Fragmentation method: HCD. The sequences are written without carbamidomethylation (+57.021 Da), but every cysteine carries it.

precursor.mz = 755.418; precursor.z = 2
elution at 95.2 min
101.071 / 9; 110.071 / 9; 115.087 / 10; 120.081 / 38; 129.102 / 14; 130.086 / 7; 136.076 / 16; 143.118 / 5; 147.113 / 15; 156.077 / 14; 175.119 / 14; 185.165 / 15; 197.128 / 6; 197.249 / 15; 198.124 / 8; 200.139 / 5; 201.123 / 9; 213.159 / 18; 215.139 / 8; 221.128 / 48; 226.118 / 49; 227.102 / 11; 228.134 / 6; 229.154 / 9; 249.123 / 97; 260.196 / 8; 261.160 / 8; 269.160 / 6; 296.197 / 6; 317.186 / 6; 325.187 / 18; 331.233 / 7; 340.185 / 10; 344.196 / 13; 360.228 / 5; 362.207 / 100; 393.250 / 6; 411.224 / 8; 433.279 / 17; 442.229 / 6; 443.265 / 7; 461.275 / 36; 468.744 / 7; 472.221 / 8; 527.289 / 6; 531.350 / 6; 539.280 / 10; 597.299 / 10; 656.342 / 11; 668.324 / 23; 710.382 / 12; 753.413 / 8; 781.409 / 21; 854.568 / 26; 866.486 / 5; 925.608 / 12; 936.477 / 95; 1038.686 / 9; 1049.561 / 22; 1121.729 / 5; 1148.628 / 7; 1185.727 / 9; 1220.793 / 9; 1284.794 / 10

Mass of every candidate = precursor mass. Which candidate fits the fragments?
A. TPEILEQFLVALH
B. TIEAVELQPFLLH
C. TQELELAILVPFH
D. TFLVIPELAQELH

D - TFLVIPELAQELH. Compare the matched b and y ions: 2 for A, 3 for B, 1 for C and 11 for D.

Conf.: 99%
Ion assignments: 101.071: immonium Q, 110.071: immonium H, 120.081: immonium F, 156.077: y1, 185.165: internal LV-28, 213.159: internal LV, 221.128: a2, 227.102: internal PE, 249.123: b2, 261.160: internal FL, 269.160: y2, 340.185: internal IPE, 344.196: b3-18, 360.228: internal FLV, 362.207: b3, 411.224: internal PELA, 433.279: a4, 442.229: internal ELAQ, 443.265: b4-18, 461.275: b4, 468.744: y8^2, 539.280: internal PELAQ, 597.299: y5, 668.324: internal PELAQE, 710.382: y6, 936.477: y8, 1049.561: y9, 1148.628: y10